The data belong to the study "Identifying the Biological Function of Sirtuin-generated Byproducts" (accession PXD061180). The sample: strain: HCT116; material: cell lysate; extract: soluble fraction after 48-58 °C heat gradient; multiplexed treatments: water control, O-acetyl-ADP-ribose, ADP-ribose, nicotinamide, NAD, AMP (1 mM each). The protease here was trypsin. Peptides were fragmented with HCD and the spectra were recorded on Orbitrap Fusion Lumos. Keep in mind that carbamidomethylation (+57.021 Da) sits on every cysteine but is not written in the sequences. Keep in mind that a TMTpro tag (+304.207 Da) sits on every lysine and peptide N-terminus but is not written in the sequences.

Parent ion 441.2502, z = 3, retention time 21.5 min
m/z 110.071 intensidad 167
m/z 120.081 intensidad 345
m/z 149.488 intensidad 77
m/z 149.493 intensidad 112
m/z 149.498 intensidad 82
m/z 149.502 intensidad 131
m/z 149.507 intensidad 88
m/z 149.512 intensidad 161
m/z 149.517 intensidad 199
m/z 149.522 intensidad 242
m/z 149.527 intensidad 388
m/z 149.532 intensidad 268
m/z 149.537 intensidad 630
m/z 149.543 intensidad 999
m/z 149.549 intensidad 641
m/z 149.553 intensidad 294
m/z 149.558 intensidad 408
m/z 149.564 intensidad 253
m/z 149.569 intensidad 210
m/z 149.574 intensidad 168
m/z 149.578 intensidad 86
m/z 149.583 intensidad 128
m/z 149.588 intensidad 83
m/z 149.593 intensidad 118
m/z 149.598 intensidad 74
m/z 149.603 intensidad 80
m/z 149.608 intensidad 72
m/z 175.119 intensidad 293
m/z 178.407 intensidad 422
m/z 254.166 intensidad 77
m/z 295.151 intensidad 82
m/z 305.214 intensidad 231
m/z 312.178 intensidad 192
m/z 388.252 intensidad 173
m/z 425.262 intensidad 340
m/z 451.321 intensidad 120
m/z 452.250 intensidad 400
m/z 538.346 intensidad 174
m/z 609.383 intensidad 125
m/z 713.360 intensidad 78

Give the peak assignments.
175.119  y_1
312.178  y_2
425.262  y_3
538.346  y_4
609.383  y_5
452.250  b_1
713.360  b_3
295.151  y_2-NH3
110.071  Imm-H
120.081  Imm-F
305.214  tag ion

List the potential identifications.
M[+15.9949]FNALIHR
Confidence in the match: 0.99